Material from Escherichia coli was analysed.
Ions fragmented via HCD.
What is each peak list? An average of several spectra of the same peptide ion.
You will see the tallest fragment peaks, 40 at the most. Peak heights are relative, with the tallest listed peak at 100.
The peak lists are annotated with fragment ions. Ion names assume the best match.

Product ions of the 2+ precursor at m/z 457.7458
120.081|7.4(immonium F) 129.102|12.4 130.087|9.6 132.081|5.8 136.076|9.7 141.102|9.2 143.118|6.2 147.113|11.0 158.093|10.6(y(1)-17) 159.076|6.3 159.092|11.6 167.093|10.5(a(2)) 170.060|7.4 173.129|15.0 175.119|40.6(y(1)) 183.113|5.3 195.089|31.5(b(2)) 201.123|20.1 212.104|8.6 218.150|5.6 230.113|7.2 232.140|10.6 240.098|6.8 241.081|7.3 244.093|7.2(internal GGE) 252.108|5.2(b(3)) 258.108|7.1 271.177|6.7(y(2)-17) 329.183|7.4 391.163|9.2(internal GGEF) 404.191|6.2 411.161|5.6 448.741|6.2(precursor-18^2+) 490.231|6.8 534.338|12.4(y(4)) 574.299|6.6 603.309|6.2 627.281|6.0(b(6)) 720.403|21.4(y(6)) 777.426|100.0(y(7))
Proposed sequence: HGGEFVLR - 0.99
Mods: none
Chemical formula: C41H63N13O11
Monoisotopic mass: 913.4770 Da
Explained intensity: 55%
Backbone bonds with an ion: 6 of 7
From protein: Glutamate--tRNA ligase (gltX, P04805)
Protein positions: 33-40
Residues the ladder does not order: F5-V6